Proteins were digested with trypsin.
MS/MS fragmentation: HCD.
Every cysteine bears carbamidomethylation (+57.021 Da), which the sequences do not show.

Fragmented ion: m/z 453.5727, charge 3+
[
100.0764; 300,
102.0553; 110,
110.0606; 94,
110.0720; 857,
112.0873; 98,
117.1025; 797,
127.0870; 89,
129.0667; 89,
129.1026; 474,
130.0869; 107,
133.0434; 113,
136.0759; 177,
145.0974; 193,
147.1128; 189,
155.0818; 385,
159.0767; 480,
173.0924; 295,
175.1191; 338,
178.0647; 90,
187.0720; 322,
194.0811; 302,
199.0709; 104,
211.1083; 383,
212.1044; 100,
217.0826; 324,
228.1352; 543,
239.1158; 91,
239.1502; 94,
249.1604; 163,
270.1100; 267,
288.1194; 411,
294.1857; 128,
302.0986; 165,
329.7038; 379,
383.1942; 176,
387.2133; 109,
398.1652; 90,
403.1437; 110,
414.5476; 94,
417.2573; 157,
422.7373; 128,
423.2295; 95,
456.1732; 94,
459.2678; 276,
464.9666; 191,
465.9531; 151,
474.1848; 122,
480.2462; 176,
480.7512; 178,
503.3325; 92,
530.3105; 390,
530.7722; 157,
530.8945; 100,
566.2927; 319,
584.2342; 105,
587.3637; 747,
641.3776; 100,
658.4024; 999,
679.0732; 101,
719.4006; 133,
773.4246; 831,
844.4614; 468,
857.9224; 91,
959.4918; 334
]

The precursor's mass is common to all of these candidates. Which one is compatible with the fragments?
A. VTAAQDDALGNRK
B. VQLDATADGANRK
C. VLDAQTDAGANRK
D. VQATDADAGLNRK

The answer is VQATDADAGLNRK, option D. b and y ions with a match: 8 for A, 4 for B, 3 for C and 15 for D.

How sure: almost certain
Peaks accounted for:
147.1128 y1
417.2573 y3
587.3637 y5
294.1857 y5++
658.4024 y6
329.7038 y6++
773.4246 y7
387.2133 y7++
844.4614 y8
422.7373 y8++
959.4918 y9
480.2462 y9++
530.7722 y10++
566.2927 y11++
228.1352 b2
129.1026 y1-H2O
130.0869 y1-NH3
641.3776 y6-NH3
211.1083 b2-NH3
383.1942 b4-NH3
270.1100 internal ATD-H2O
288.1194 internal ATD
302.0986 internal DAD
403.1437 internal TDAD
112.0873 Imm-R-NH3
480.7512 y9++ M+1